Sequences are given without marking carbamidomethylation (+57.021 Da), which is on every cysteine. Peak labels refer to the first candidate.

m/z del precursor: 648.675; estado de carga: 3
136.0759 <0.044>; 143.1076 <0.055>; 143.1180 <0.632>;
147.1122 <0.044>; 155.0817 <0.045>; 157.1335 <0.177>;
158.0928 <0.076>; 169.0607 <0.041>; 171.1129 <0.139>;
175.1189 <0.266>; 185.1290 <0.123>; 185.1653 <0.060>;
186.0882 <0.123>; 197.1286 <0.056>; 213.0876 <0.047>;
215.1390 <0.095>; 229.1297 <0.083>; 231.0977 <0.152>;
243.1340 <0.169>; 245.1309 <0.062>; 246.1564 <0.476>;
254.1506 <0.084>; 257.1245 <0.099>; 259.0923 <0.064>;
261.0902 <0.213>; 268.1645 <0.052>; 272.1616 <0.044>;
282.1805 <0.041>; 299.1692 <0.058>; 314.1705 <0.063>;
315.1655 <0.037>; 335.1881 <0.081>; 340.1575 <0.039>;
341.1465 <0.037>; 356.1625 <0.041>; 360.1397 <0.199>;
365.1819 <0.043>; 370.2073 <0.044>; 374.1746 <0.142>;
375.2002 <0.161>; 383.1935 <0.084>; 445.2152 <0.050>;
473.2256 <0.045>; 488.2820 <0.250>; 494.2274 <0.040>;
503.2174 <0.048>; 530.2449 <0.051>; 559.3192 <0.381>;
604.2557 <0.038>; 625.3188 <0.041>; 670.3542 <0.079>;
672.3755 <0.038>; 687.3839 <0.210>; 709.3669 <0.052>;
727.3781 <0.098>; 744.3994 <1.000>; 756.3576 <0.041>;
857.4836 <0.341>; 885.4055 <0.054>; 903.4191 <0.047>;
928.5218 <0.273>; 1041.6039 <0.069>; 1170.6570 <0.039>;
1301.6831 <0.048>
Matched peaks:
  143.1180 a2
  157.1335 int. IA-CO
  158.0928 y1-NH3
  171.1129 b2
  175.1189 y1
  185.1290 int. IA
  186.0882 int. GQ
  197.1286 int. IT-H2O
  213.0876 int. TE-H2O
  215.1390 int. IT
  229.1297 y2-NH3
  231.0977 int. TE
  243.1340 int. EI
  245.1309 int. IM
  246.1564 y2
  254.1506 b3-H2O
  257.1245 int. GQA
  259.0923 int. EE
  261.0902 int. ME
  272.1616 b3
  299.1692 int. LGQ
  314.1705 int. EIA
  335.1881 y6-H2O++
  356.1625 int. EIM-H2O
  360.1397 int. TEE
  370.2073 int. ALGQ
  374.1746 int. EIM
  375.2002 y3
  383.1935 b4-H2O
  445.2152 int. MEIA
  473.2256 int. ITEE
  488.2820 y4
  503.2174 int. EEIM
  530.2449 b5
  559.3192 y5
  625.3188 b6-H2O
  670.3542 y6-NH3
  687.3839 y6
  727.3781 y7-NH3
  744.3994 y7
  756.3576 b7-H2O
  857.4836 y8
  885.4055 b8-H2O
  903.4191 b8
  928.5218 y9
  1041.6039 y10
  1170.6570 y11
  1301.6831 y12
Proposed peptide: GITEEIMEIALGQALEAR
Reliability: firm
Share of listed intensity explained: 91%
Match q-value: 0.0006
Measured neutral mass: 1943.003 Da
Order not fixed by the main ion series: G1-I2

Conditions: Proteolysis: trypsin. These are HCD spectra acquired on Q Exactive.